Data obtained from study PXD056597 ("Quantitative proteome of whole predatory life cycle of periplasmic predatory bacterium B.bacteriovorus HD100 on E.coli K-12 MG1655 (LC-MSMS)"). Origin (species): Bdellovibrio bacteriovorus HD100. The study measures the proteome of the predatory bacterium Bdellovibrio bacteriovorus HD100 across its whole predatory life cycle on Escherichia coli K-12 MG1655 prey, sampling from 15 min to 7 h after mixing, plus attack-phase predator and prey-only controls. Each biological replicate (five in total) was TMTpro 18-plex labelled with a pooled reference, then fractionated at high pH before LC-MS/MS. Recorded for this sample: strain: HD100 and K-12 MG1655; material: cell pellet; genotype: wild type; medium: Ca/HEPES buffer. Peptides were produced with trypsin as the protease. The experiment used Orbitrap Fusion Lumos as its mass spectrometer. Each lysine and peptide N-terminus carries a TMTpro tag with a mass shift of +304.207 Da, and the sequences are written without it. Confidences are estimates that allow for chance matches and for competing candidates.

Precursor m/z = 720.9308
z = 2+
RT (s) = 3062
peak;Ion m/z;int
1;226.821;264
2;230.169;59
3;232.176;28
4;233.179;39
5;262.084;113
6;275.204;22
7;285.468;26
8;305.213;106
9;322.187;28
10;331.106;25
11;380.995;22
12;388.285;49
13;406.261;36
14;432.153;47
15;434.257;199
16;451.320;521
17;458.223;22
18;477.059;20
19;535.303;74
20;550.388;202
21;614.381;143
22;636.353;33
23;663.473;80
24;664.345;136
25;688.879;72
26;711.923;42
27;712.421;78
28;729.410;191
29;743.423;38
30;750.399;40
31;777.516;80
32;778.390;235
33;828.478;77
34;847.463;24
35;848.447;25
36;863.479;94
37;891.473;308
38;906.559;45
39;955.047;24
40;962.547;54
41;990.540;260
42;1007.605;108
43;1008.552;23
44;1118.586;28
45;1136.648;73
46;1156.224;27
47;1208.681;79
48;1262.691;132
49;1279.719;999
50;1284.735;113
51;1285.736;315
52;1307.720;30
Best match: ETENLVK
Conf.: very strong
Formula: C51[13C]14H111N11[15N]4O20
Explained intensity: 47%
Cleavages seen: 6 of 6
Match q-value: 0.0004
From protein: Isoprenyl transferase (uppS, Q6MGY4)
Species: Bdellovibrio bacteriovorus
Residues whose order the peaks leave open: none
Explained peaks: 451.320 is y1; 891.473 is b5; 990.540 is b6; 778.390 is b4; 550.388 is y2; 434.257 is b1; 664.345 is b3; 1007.605 is y6; 305.213 is tag ion; 863.479 is a5; 663.473 is y3; 777.516 is y4; 712.421 is parent-17(2+); 535.303 is b2; 962.547 is a6; 906.559 is y5; 711.923 is parent-18(2+); 750.399 is a4; 406.261 is a1; 636.353 is a3; 458.223 is internal TENL